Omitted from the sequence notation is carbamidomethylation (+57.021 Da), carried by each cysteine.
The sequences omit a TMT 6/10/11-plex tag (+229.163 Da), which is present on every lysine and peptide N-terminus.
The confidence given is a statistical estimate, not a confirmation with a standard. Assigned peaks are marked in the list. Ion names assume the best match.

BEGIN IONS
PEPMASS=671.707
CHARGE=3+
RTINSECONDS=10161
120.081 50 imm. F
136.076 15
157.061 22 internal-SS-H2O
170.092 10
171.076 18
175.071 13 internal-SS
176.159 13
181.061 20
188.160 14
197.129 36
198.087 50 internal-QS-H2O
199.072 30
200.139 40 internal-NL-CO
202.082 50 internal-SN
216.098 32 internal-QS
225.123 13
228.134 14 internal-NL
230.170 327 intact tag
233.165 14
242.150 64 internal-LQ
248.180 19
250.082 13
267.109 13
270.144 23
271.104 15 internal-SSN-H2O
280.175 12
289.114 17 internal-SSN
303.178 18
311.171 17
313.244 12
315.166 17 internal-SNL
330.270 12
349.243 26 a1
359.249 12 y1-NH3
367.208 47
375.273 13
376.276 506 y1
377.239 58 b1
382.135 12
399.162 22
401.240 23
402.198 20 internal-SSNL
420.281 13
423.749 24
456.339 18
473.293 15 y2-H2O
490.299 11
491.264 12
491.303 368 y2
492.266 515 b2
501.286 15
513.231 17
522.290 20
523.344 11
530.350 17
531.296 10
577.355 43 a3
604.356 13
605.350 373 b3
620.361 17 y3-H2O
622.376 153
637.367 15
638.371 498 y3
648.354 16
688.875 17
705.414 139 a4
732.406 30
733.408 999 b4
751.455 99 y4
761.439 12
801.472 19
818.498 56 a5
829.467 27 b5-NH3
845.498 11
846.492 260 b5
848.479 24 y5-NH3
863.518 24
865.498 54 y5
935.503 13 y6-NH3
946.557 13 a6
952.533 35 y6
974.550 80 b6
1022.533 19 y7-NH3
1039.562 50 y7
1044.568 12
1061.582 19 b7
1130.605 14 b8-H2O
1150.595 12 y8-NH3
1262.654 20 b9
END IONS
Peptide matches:
- FDLQIQSSNLFDK (99%)
Modified residues: only the fixed ones
Formula: C86[13C]8H147N19[15N]2O27
Calculated monoisotopic mass: 2012.0984 Da
Explained intensity: 85%
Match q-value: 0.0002
Species: Homo sapiens
Precursor neutral mass: 2012.099 Da
Order not shown by the fragments: none

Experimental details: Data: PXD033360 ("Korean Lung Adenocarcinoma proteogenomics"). Sample from Homo sapiens. Recorded for this sample: material: lung tissue; clinical group: never-smoker lung adenocarcinoma without EGFR or ALK alteration; extract: tryptic peptides, high-pH reversed-phase fraction, global proteome; fraction: 13. The proteins had been digested by trypsin. These are HCD spectra acquired on Q Exactive.